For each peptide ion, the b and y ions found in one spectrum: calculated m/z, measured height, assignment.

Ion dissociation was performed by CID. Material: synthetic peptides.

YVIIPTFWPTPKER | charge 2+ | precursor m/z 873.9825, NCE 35
(1258.658 100) y10
(727.410 28) y6
(629.833 24) y10++
(630.357 22) y5
(376.223 22) b3
(913.489 17) y7
(686.375 17) y11++
(263.139 8) b2
(489.307 7) b4
(742.917 6) y12++
(834.476 5) b7
(1371.742 5) y11
(1020.555 4) b8
(529.309 4) y4
(1060.557 4) y8
(1161.605 3) y9
(687.408 2) b6
(1484.826 2) y12
(530.782 2) y8++
(792.451 2) y13++
(722.405 1) b12++
(586.360 1) b5
(1572.846 1) b13
(1218.656 1) b10
(304.162 1) y2
(1117.608 1) b9
(457.248 1) y7++
(1443.803 1) b12
(786.927 1) b13++
(432.257 1) y3
(1583.894 1) y13

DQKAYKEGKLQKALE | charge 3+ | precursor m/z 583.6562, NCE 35
(753.438 100) y13++
(689.390 80) y12++
(801.454 79) b14++
(572.340 72) y10++
(443.771 36) y8++
(653.872 26) y11++
(701.419 25) y6
(744.912 22) b13++
(709.394 16) b12++
(460.277 10) y4
(508.293 10) y9++
(524.775 9) b9++
(244.093 9) b2
(606.288 7) b5
(645.346 7) b11++
(261.145 7) y2
(863.426 6) b7
(588.335 6) y5
(734.383 5) b6
(886.536 5) y8
(372.188 3) b3
(415.261 3) y7++
(432.217 3) b7++
(1015.578 2) y9
(332.182 2) y3
(829.514 2) y7
(222.116 2) b4++
(920.447 1) b8
(817.467 1) y14++
(351.213 1) y6++
(1048.542 1) b9
(367.695 1) b6++
(1143.673 1) y10
(1161.626 1) b10
(1306.737 1) y11
(1289.685 1) b11
(581.317 1) b10++
(1377.774 1) y12

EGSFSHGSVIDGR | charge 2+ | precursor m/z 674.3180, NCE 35
(703.373 100) y7
(232.140 70) y2
(1116.496 65) b11
(840.432 44) y8
(645.263 39) b6
(609.797 39) y12++
(646.352 34) y6
(581.286 28) y11++
(420.720 26) y8++
(421.172 26) b4
(927.464 23) y9
(559.320 15) y5
(537.770 13) y10++
(460.251 13) y4
(347.167 11) y3
(888.385 10) b9
(1001.469 9) b10
(1173.517 9) b12
(702.284 8) b7
(464.236 7) y9++
(789.316 5) b8
(1074.533 4) y10
(274.103 4) b3
(508.204 2) b5
(323.135 2) b6++
(587.262 2) b12++
(395.162 1) b8++
(352.190 1) y7++
(1161.565 1) y11
(1218.586 1) y12

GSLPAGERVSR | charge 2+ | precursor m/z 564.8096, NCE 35
(436.241 100) y8++
(517.320 25) y4
(492.783 21) y9++
(954.500 20) b10
(871.474 18) y8
(361.219 13) y3
(175.119 8) y1
(355.198 7) b4
(768.400 6) b8
(867.468 5) b9
(536.299 4) y10++
(703.385 4) y6
(262.151 4) y2
(774.422 4) y7
(352.196 3) y6++
(612.299 3) b7
(483.256 2) b6
(434.238 2) b9++
(426.235 1) b5
(646.363 1) y5
(258.145 1) b3
(387.714 1) y7++
(323.685 1) y5++
(384.704 1) b8++

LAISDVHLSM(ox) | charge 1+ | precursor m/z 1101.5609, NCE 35
(849.483 100) b8
(736.399 59) b7
(936.515 43) b9
(503.228 18) y4
(602.297 13) y5
(804.356 9) y7
(917.440 6) y8
(599.340 3) b6
(717.324 3) y6
(366.169 1) y3
(500.271 1) b5
(988.477 1) y9
(385.245 1) b4

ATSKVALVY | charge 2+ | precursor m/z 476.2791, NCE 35
(770.477 100) b8
(182.081 62) y1
(671.409 33) b7
(385.742 32) b8++
(281.150 23) y2
(779.466 17) y7
(558.325 8) b6
(173.092 5) b2
(394.234 5) y3
(465.271 3) y4
(487.287 3) b5
(440.761 2) y8++
(388.219 2) b4
(564.339 1) y5
(692.434 1) y6
(336.208 1) b7++
(390.237 1) y7++
(880.514 1) y8
(244.147 1) b5++
(260.124 1) b3

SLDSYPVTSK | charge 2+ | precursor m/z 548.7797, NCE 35
(896.436 100) y8
(531.314 48) y5
(781.409 24) y7
(201.123 20) b2
(694.377 17) y6
(316.150 12) b3
(566.246 11) b5
(403.182 8) b4
(335.193 5) y3
(448.722 4) y8++
(762.367 3) b7
(863.415 2) b8
(505.264 2) y9++
(434.261 2) y4
(234.145 2) y2
(950.447 1) b9
(663.298 1) b6
(266.160 1) y5++
(1009.520 1) y9
(391.208 1) y7++

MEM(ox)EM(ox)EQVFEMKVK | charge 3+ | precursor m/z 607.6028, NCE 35
(780.859 100) y12++
(781.428 100) y6
(845.380 39) y13++
(707.341 17) y11++
(813.246 13) b6
(505.317 12) y4
(634.359 11) y5
(941.305 9) b7
(261.090 9) b2
(880.496 7) y7
(642.820 6) y10++
(684.204 6) b5
(391.217 6) y6++
(837.848 6) b13++
(569.302 5) y9++
(1040.373 5) b8
(408.126 4) b3
(537.168 3) b4
(440.752 3) y7++
(788.314 2) b12++
(374.276 2) y3
(246.181 2) y2
(1316.484 1) b10
(1008.555 1) y8
(253.162 1) y4++
(1187.442 1) b9
(317.683 1) y5++
(1447.525 1) b11
(1284.633 1) y10
(1137.597 1) y9
(1413.675 1) y11
(1575.620 1) b12

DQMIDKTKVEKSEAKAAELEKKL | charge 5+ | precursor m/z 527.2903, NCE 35
(630.419 100) y5
(658.848 65) b11++
(658.875 65) y12++
(511.592 50) b13+++
(668.342 39) b18+++
(715.742 28) y19+++
(244.093 27) b2
(367.561 27) y10+++
(577.970 26) b15+++
(517.334 25) y4
(488.217 23) b4
(439.567 23) b11+++
(439.586 23) y12+++
(603.244 20) b5
(482.284 19) y13+++
(601.019 18) y16+++
(315.713 17) y5++
(759.461 17) y6
(753.437 16) y20+++
(677.400 15) y18+++
(451.271 14) y8++
(558.321 14) y15+++
(388.292 13) y3
(615.359 13) y11++
(480.745 12) b8++
(550.837 12) y10++
(749.051 11) b20+++
(375.133 9) b3
(791.749 7) b21+++
(260.197 7) y2
(410.575 6) y11+++
(722.922 5) y13++
(353.855 5) b9+++
(731.339 5) b6
(594.800 5) b10++
(535.271 4) b14+++
(380.234 4) y6++
(836.978 3) y15++
(802.403 3) b14++
(1002.009 3) b18++
(415.753 3) y7++
(301.183 3) y8+++
(797.117 3) y21+++
(901.535 3) y8
(834.448 2) b22+++
(866.451 2) b15++
(830.498 2) y7
(277.504 2) y7+++
(343.882 2) y9+++
(366.173 2) b6++
(787.443 2) y14++
(530.279 2) b9++
(937.488 2) b17++
(839.803 2) y22+++
(259.171 1) y4++
(253.825 1) y6+++
(951.549 1) y17++
(194.650 1) y3++
(1059.550 1) b9
(173.116 1) y4+++
(320.832 1) b8+++
(1188.593 1) b10
(832.387 1) b7
(1058.551 1) b19++
(1251.168 1) b22++
(1229.710 1) y11
(1073.110 1) y19++
(1029.630 1) y9
(1015.596 1) y18++
(1100.667 1) y10

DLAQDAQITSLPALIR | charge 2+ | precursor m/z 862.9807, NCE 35
(569.377 100) y5
(1156.584 34) b11
(870.541 33) y8
(769.493 20) y7
(983.625 17) y9
(682.461 17) y6
(956.468 14) b9
(1111.683 11) y10
(742.337 9) b7
(1043.500 9) b10
(748.925 8) y14++
(855.421 8) b8
(1550.842 7) b15
(1297.747 7) y12
(713.407 7) y13++
(1182.720 6) y11
(614.278 6) b6
(1437.758 5) b14
(401.287 3) y3
(288.203 2) y2
(543.241 2) b5
(1324.674 2) b13
(428.214 1) b4
(805.467 1) y15++
(556.345 1) y10++
(472.324 1) y4
(649.377 1) y12++
(300.155 1) b3
(1425.806 1) y13
(1253.637 1) b12
(1496.843 1) y14
(492.316 1) y9++

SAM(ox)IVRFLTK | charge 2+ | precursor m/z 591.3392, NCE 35
(934.518 100) b8
(1035.566 68) b9
(512.305 58) y8++
(763.482 56) y6
(664.414 44) y5
(876.567 40) y7
(248.160 39) y2
(674.365 23) b6
(821.434 22) b7
(508.313 21) y4
(547.823 21) y9++
(518.264 21) b5
(518.286 21) b9++
(306.112 18) b3
(419.196 12) b4
(438.787 8) y7++
(1023.602 8) y8
(361.245 7) y3
(467.763 4) b8++
(337.686 4) b6++
(411.221 3) b7++
(382.245 1) y6++
(159.076 1) b2